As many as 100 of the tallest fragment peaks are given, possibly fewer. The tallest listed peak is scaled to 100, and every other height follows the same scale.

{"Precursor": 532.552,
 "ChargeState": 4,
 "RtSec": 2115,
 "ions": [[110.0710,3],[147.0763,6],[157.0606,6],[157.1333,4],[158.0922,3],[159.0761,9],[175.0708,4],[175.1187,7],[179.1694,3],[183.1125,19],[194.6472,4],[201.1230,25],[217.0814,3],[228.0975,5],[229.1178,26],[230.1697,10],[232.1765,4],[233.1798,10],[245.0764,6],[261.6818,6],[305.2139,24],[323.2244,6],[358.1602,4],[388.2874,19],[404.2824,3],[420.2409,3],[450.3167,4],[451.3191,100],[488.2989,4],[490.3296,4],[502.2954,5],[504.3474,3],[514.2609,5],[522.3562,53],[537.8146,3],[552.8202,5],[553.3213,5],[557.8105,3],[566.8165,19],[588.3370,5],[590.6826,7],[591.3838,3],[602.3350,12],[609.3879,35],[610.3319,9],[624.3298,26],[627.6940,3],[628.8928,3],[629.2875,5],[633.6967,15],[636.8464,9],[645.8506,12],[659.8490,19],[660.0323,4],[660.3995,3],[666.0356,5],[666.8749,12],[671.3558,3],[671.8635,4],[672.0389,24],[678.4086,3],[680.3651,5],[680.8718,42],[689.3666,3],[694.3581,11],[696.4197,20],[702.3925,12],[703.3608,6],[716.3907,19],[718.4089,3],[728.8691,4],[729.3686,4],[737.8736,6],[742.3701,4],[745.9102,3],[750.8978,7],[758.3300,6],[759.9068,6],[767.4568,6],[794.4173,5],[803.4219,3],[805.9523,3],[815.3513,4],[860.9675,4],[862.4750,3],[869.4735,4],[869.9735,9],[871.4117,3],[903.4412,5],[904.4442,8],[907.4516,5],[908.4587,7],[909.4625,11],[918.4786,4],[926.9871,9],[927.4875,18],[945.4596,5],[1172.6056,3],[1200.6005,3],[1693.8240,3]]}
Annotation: 451.32 (y1), 522.36 (y2), 261.68 (y2^2), 609.39 (y3), 696.42 (y4), 767.46 (y5), 628.89 (y7^2), 590.68 (y11^3), 633.70 (y12^3), 672.04 (y13^3), 229.12 (b2), 358.16 (b3), 742.37 (b6), 871.41 (b7), 680.87 (b9^2), 716.39 (b10^2), 759.91 (b11^2), 803.42 (b12^2), 504.35 (y2-18), 678.41 (y4-18), 671.86 (b9-18^2), 750.90 (b11-18^2), 794.42 (b12-18^2), 201.12 (a2), 147.08 (internal SS-28), 157.06 (internal SS-18), 159.08 (internal AS), 175.07 (internal SS), 217.08 (internal DE-28), 245.08 (internal DE), 490.33 (internal GK(tmtpro)), 514.26 (internal DELR), 305.21 (whole tag)
Possible peptides:
1. LDELRDEGK(tmtpro)ASSAK(tmtpro), 0.99
Elemental formula: C78[13C]14H157N21[15N]4O31 | Calculated mass: 2126.1828 Da | Explained intensity: 52% | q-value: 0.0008 | Protein match: Albumin (ALB, P02768) | Protein's organism: Homo sapiens | Neutral mass: 2126.179 Da | Order not fixed by the main ion series: L4-D6, G8-K9

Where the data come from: This sample is of Homo sapiens origin. The protease used was trypsin. Setup: Orbitrap Exploris 480, HCD.